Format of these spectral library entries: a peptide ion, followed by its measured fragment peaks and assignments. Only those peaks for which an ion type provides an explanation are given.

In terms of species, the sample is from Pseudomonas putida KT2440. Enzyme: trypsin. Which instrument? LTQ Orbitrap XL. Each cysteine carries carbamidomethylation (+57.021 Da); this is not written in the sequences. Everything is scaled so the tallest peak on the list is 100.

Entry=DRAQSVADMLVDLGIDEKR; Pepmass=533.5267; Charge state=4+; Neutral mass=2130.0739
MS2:
175.118,36 <y1>
247.075,14 <internal-DM>
270.629,6 <b5-H2O²⁺>
318.111,23 <internal-ADM>
360.160,6 <internal-DML>
415.740,14 <y7²⁺>
471.228,23 <b4>
473.253,20 <y8²⁺>
522.785,38 <y9²⁺>
530.267,13 <a5>
540.252,51 <b5-H2O>
547.278,14 <y4>
558.261,87 <b5>
579.329,28 <y10²⁺>
657.331,39 <b6>
717.386,96 <y6>
728.356,7 <b7>
737.881,12 <y13²⁺>
830.482,39 <y7>
843.396,53 <b8>
945.495,100 <y8>
1044.574,40 <y9>
END
Confidence in the match: 99%

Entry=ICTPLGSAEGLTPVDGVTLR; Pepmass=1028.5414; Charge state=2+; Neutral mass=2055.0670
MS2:
274.123,12 <b2>
375.170,6 <b3>
545.341,49 <y5>
841.457,58 <y17²⁺>
856.486,100 <y8>
882.974,11 <y18-H2O²⁺>
891.991,5 <y18²⁺>
957.537,50 <y9>
1127.642,54 <y11>
1256.677,32 <y12>
1327.728,23 <y13>
1414.740,15 <y14>
1471.768,51 <y15>
1681.918,42 <y17>
END
Confidence in the match: 99%

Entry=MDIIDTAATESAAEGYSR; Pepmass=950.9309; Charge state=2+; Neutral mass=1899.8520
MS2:
247.074,59 <b2>
360.157,100 <b3>
482.233,29 <y4>
682.310,5 <y6>
753.344,10 <y7>
840.384,45 <y8>
969.421,52 <y9>
1141.507,100 <y11>
1212.542,52 <y12>
1313.591,40 <y13>
1428.619,91 <y14>
1541.695,17 <y15>
END
Confidence in the match: 98%